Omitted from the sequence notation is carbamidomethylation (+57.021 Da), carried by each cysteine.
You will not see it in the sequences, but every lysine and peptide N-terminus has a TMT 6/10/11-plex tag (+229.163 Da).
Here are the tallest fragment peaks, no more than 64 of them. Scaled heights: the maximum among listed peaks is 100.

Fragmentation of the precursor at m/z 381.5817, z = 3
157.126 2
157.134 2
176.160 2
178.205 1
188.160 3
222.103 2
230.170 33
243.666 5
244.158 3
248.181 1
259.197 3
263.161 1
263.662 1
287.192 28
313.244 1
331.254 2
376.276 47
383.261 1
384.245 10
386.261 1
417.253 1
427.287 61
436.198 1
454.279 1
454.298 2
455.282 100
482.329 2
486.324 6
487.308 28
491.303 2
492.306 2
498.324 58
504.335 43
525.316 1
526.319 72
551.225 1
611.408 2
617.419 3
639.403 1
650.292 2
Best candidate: GPAAIQK
Estimated probability: 0.99
Also possible: -
PTMs: only the fixed ones
Calculated mass: 1141.7225 Da
Precursor mass error: +0.7 ppm
Bond coverage: 6 of 6
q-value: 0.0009
Stretches of unproven order: none
Ions assigned:
* 455.282 = b3
* 526.319 = b4
* 427.287 = a3
* 498.324 = a4
* 376.276 = y1
* 504.335 = y2
* 230.170 = intact tag
* 287.192 = b1
* 487.308 = y2-NH3
* 384.245 = b2
* 486.324 = y2-H2O
* 259.197 = a1
* 244.158 = y2-NH3++
* 617.419 = y3
* 611.408 = a5
* 639.403 = b5

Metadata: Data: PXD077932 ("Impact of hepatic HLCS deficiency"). In terms of species, the sample is from Mus musculus. Recorded for this sample: run type: fraction series; material: liver; genotype: Hlcs floxed; time: 24 h fasted; tmt mix: eGFP-injected control and iCre-injected Hlcs liver knockout; fraction: 7. Protease for the digest: trypsin. Which instrument and fragmentation? Orbitrap Fusion Lumos and HCD.